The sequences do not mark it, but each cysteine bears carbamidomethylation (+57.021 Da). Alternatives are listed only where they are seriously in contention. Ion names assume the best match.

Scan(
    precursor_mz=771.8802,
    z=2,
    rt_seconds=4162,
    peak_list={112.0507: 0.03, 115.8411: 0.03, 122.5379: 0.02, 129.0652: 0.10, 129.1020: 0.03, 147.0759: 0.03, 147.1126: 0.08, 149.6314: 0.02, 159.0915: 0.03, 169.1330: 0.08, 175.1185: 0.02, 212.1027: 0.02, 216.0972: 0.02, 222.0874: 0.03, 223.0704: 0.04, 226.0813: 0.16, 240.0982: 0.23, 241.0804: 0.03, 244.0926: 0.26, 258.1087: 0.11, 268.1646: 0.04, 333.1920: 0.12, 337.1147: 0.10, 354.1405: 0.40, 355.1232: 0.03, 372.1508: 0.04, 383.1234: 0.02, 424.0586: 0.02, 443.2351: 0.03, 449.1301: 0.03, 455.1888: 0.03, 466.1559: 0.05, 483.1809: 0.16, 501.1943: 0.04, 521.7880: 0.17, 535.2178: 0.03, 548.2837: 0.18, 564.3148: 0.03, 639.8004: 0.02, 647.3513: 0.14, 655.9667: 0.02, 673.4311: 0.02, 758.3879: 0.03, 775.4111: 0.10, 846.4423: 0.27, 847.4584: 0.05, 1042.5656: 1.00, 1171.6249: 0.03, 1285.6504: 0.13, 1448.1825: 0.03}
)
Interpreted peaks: y1 at 147.1126, y2 at 333.1920, y4 at 548.2837, y5 at 647.3513, y6 at 775.4111, y7 at 846.4423, y9 at 1042.5656, y9 2+ at 521.7880, y11 at 1285.6504, b2 at 258.1087, b3 at 372.1508, b4 at 501.1943, y1-H2O at 129.1020, y6-NH3 at 758.3879, b2-H2O at 240.0982, b2-NH3 at 241.0804, b3-H2O at 354.1405, b3-NH3 at 355.1232, b4-H2O at 483.1809, int(SQ) at 216.0972, int(NE-H2O) at 226.0813, int(NE) at 244.0926, int(PVA) at 268.1646, imm(W) at 159.0915
Candidate: EQNEPVAQVSQWK
Estimated confidence: 0.99
PTMs: none
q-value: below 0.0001
From protein: Probable zinc protease PqqL (pqqL, P31828)
Precursor neutral mass: 1541.746 Da

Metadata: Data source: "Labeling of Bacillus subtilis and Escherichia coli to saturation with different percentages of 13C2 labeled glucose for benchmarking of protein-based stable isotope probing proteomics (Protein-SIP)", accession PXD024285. The study's record names Escherichia coli and Bacillus subtilis subsp. subtilis 6051-HGW. The sample: strain: K12; material: cells; medium: M9 minimal medium with glucose; treatment: glucose-2-13C labeling; dose: 0% 13C2 glucose (natural abundance). Enzyme used for proteolysis: trypsin. MS instrument: Q Exactive Plus | fragmentation: HCD.